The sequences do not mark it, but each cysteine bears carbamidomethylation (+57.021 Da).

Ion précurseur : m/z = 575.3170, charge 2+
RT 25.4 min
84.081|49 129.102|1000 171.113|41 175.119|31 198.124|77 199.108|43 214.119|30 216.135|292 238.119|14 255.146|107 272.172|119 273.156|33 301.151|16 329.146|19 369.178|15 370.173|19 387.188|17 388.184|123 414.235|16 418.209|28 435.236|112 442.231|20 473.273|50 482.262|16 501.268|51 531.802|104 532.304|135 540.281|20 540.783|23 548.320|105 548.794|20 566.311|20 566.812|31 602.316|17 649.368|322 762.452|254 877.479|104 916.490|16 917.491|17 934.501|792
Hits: {"SKGDITLYPR": "high"}
Modifications: none | Formula: C51H84N14O16 | Theoretical neutral mass: 1148.6190 Da | Precursor mass error: +0.4 ppm | Explained intensity: 71% | Bonds covered: 9 of 9 | Order not fixed by the main ion series: none
Peak assignments:
y1: 175.119
y2: 272.172
y3: 435.236
y4: 548.320
y5: 649.368
y6: 762.452
y7: 877.479
y8: 934.501
y9^2: 531.802
b2: 216.135
b3: 273.156
b4: 388.184
b5: 501.268
b6: 602.316
y3-NH3: 418.209
y8-H2O: 916.490
b2-H2O: 198.124
b2-NH3: 199.108
b3-H2O: 255.146
b4-H2O: 370.173
a5: 473.273
prec-H2O^2: 566.311
int(KGD): 301.151
int(GDIT): 387.188
int(KGDI): 414.235
immonium K-NH3: 84.081
y9^2 iso1: 532.304
y8-H2O iso1: 917.491

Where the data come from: In terms of species, the sample is from Prevotella intermedia ATCC 25611 = DSM 20706. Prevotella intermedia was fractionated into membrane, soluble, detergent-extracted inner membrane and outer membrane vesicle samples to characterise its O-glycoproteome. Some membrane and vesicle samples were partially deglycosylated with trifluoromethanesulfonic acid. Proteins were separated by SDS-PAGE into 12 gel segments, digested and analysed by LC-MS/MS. The digesting enzyme was trypsin. The measurements were made on Orbitrap Fusion Lumos.